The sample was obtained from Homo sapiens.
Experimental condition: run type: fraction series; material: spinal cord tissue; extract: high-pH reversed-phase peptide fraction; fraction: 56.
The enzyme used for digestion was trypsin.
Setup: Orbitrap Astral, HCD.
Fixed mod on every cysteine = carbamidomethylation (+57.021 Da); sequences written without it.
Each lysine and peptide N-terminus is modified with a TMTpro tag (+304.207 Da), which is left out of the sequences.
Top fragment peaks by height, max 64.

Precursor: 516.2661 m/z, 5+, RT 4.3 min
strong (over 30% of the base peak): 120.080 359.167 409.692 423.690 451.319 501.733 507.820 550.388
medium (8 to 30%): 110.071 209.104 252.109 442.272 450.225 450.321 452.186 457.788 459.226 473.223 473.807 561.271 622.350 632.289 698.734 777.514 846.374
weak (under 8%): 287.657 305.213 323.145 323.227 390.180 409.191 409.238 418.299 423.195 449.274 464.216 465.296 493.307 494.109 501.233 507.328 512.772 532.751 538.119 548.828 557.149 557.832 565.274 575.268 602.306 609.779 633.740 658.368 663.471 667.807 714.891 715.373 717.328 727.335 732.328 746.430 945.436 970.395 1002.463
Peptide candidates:
- HCDEVGFNAEEAHNIVK 99%
Modifications: only the fixed ones; Formula: C99[13C]14H175N27[15N]4O35S; Monoisotopic mass: 2576.2939 Da; Bonds covered: 16 of 16; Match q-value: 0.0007; Residues whose order the peaks leave open: none
Ion assignments:
| m/z | ion |
|---|---|
| 423.69 | b4^2+ |
| 451.32 | y1 |
| 501.73 | b6^2+ |
| 120.08 | immonium F |
| 359.17 | b3^2+ |
| 550.39 | y2 |
| 110.07 | immonium H |
| 473.22 | b5^2+ |
| 442.27 | b1 |
| 622.35 | y8^2+ |
| 846.37 | b4 |
| 632.29 | b8^2+ |
| 457.79 | y5^2+ |
| 777.51 | y4 |
| 452.19 | int EAHN |
| 252.11 | int HN |
| 209.10 | int AH |
| 323.15 | int AHN |
| 557.83 | y7^2+ |
| 667.81 | b9^2+ |
| 1002.46 | b6 |
| 663.47 | y3 |
| 464.22 | b5-18^2+ |
| 714.89 | y10^2+ |
| 717.33 | b3 |
| 548.83 | y7-18^2+ |
| 305.21 | cleaved tag |
| 732.33 | b10^2+ |
| 945.44 | b5 |
| 493.31 | y6^2+ |
| 449.27 | y5-17^2+ |
| 575.27 | b7^2+ |
| 602.31 | b2 |